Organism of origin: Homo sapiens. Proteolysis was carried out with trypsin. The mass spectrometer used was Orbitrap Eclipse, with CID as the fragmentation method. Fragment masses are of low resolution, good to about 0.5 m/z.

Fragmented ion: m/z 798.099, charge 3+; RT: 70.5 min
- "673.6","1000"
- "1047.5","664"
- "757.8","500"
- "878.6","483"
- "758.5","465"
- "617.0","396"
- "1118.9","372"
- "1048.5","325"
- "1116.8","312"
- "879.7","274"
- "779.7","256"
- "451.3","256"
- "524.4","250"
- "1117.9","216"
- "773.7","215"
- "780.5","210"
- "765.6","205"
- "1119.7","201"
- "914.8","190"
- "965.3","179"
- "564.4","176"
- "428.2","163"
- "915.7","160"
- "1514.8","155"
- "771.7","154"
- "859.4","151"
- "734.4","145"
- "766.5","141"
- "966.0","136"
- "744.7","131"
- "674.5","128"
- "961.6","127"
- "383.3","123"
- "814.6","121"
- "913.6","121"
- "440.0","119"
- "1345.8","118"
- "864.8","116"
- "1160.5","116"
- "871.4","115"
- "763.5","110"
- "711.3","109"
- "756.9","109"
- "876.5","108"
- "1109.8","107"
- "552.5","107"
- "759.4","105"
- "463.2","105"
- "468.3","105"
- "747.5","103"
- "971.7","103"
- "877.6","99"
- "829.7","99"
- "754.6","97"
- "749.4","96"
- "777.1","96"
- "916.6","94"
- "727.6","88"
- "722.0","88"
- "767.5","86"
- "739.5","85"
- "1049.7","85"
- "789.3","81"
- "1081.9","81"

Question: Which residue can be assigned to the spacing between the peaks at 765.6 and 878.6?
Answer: A difference of 113.0 is observed; it matches leucine or isoleucine (L/I), residue mass 113.1.

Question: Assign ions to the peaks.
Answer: 463.2: y3+ +C(cam)QR, 1047.5: y8+, 524.4: y8++, 1160.5: y9+ +L, 1514.8: y12+ +PQE, 757.8: y12++, 814.6: y13++ +L, 871.4: y14++ +I, 765.6: b4+, 383.3: b4++, 878.6: b5+ +L, 440.0: b5++, 552.5: b7++ +PQ, 617.0: b8++ +E, 1345.8: b9+ +L, 673.6: b9++, 722.0: b10++ +P, 859.4: b12++ +C(cam)D, 966.0: b14++ +LV, 1109.8: b16++ +C(cam)Q, 747.5: b4-H2O+, 879.7: b5+ isotope, 1048.5: y8+ isotope

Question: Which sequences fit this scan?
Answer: (tmtpro)-HPLILPQELPC(cam)DLVC(cam)QR
Probability: 0.99

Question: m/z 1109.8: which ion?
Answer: m/z: 1109.8 | Ion: b16++ | Description: the first 16 residues (HPLILPQELPCDLVCQ), charge 2+

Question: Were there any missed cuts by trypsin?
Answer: The peptide contains none.